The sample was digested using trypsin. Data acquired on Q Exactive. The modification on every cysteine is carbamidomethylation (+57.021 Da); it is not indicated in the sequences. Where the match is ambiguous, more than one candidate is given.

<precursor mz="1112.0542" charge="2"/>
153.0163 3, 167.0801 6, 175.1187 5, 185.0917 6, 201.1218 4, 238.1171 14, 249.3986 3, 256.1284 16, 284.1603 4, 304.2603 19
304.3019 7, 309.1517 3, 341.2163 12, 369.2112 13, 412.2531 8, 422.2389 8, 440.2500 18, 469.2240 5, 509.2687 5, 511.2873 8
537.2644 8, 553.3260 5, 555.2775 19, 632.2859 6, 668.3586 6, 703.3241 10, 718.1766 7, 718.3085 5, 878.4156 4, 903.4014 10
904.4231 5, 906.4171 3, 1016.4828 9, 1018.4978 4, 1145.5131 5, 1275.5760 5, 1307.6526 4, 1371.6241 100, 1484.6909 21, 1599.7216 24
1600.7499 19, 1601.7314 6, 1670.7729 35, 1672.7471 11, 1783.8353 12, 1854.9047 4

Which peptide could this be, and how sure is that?
1. LAPSAIADLPEEIAEAYYMR	99%

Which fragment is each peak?
167.0801 int. PS-H2O; 175.1187 y1; 185.0917 int. PS; 238.1171 int. APS-H2O; 256.1284 int. APS; 341.2163 a4; 369.2112 b4; 412.2531 a5; 422.2389 b5-H2O; 440.2500 b5; 469.2240 y3; 553.3260 b6; 555.2775 int. PSAIAD; 632.2859 y4; 703.3241 y5; 903.4014 y7; 1016.4828 y8; 1145.5131 y9; 1371.6241 y11; 1484.6909 y12; 1599.7216 y13; 1670.7729 y14; 1783.8353 y15; 1854.9047 y16

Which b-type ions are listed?
b4, b5 and b6.

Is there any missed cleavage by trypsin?
None were missed.